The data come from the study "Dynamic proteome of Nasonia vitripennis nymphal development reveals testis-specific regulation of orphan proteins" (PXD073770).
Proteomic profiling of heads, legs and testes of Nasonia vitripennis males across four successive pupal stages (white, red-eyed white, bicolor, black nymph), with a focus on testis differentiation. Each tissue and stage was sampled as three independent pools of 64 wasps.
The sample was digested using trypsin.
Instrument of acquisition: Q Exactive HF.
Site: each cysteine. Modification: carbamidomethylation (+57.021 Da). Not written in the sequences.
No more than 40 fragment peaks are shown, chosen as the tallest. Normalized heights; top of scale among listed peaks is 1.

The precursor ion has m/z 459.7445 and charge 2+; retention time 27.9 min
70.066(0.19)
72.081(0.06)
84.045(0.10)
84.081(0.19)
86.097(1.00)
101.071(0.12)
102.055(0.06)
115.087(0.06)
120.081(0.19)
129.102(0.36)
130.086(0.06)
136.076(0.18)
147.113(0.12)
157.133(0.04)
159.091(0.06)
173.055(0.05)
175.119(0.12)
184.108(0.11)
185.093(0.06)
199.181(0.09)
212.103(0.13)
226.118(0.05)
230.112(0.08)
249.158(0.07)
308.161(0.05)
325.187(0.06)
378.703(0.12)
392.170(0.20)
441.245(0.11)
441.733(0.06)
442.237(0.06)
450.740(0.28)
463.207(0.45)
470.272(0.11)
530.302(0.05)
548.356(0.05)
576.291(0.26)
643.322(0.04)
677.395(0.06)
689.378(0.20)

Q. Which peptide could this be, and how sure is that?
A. QTLLAGCR
Certainty: secure, 99%

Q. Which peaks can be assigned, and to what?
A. [(86.097, "Imm-L/I"), (463.207, "y4"), (450.740, "prec-18^2"), (576.291, "y5"), (689.378, "y6"), (392.170, "y3"), (212.103, "b2-18"), (175.119, "y1"), (101.071, "a1"), (84.045, "Imm-Q-17"), (230.112, "b2"), (325.187, "b3-18")]

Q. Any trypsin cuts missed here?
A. Missed cleavages: none.

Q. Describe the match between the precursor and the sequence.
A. Theory gives m/z 459.7449; the error is then -0.9 ppm.

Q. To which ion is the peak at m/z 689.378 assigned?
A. mz=689.378; ion=y6; description=the last 6 residues (LLAGCR), charge 1+

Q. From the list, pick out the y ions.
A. y1, y3, y4, y5 and y6.